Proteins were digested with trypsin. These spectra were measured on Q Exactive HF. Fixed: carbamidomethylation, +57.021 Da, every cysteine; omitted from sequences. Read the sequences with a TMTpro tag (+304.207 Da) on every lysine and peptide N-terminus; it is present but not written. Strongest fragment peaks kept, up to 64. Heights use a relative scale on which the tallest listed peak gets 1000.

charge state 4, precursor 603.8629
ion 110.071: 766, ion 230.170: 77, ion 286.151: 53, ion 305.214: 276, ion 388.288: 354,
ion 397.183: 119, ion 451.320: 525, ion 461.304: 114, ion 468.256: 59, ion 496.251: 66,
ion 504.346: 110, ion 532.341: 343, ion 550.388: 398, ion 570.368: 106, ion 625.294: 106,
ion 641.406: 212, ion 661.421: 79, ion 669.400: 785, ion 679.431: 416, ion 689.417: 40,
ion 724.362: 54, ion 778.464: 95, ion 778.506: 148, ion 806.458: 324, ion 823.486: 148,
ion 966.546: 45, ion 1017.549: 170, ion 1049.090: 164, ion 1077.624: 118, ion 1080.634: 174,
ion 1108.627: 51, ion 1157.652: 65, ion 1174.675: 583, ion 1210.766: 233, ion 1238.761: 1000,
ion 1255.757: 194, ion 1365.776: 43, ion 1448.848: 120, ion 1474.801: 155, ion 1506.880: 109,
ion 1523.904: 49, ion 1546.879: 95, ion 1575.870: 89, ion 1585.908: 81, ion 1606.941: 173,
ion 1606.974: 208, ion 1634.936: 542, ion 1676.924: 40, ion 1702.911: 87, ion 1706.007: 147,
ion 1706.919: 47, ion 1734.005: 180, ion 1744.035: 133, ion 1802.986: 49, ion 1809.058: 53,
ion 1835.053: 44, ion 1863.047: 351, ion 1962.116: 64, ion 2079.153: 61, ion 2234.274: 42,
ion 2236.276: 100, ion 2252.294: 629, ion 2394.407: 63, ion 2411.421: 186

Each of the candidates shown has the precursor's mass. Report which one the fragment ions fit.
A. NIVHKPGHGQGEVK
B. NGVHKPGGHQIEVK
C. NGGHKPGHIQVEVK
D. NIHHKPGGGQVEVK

D.

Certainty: very strong, 99%
Fragment annotation: 110.071 -> Imm-H; 305.214 -> intact tag; 397.183 -> int PGGGQ; 451.320 -> y1; 496.251 -> int PGGGQV; 504.346 -> a2; 532.341 -> b2; 550.388 -> y2; 570.368 -> int HK; 641.406 -> a3; 661.421 -> y3-H2O; 669.400 -> b3; 679.431 -> y3; 778.464 -> a4; 778.506 -> y4; 806.458 -> b4; 1077.624 -> y8; 1157.652 -> y9-NH3; 1174.675 -> y9; 1210.766 -> a5; 1238.761 -> b5; 1506.880 -> b9; 1606.941 -> a10; 1606.974 -> y10; 1634.936 -> b10; 1706.007 -> a11; 1734.005 -> b11; 1744.035 -> y11; 1835.053 -> a12; 1863.047 -> b12; 1962.116 -> b13